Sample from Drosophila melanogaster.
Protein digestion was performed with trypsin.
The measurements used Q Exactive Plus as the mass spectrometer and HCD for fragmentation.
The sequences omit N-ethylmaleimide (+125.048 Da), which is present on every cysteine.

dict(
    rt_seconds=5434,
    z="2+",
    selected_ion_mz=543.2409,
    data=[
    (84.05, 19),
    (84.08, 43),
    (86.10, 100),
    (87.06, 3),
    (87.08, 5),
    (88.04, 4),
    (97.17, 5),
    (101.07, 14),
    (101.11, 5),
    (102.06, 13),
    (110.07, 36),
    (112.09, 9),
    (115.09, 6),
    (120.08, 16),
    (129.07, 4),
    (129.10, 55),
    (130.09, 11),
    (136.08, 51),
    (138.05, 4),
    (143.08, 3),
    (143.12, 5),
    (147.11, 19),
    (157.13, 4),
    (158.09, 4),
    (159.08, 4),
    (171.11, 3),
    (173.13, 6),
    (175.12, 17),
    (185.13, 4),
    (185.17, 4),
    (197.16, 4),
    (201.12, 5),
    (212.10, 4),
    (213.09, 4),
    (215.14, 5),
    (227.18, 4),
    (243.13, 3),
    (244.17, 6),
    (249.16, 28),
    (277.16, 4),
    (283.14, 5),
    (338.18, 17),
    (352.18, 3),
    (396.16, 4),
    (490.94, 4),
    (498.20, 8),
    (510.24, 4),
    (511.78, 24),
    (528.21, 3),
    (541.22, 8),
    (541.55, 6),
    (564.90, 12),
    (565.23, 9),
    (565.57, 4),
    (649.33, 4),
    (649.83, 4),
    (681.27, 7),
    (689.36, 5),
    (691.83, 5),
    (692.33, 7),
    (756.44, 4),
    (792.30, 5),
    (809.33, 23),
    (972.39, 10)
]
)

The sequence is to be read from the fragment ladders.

Charge 2+ and m/z 543.2409 put the neutral mass of the precursor at 1084.467 Da.

Reading the y ions from the C-terminus, with water plus a proton (19.018) as the start:
y1 175.12: +156.10 = R
y2 338.18: +163.06 = Y
y4 681.27: +343.09 = a gap that could be C(+125.05) + D
y5 809.33: +128.06 = Q
y6 972.39: +163.06 = Y
Remaining mass between the last y ion and MH+: 113.08 = L/I

Combined: LYQ[gap 343.09]YR. These steps give only the mass of each gap. Leu and Ile weigh the same, so both are written L.

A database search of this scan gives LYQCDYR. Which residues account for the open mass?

343.09 = C(nem)D (calculated 343.084)
Calculated mass 1084.465 Da; observed 1084.467 Da.

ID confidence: secure
What each peak is: [(84.05, "immonium Q-NH3"), (86.10, "immonium L/I"), (88.04, "immonium D"), (101.07, "immonium Q"), (112.09, "immonium R-NH3"), (136.08, "immonium Y"), (158.09, "y1-NH3"), (175.12, "y1"), (249.16, "a2"), (277.16, "b2"), (338.18, "y2"), (396.16, "y5-H2O++"), (681.27, "y4"), (792.30, "y5-NH3"), (809.33, "y5"), (972.39, "y6")]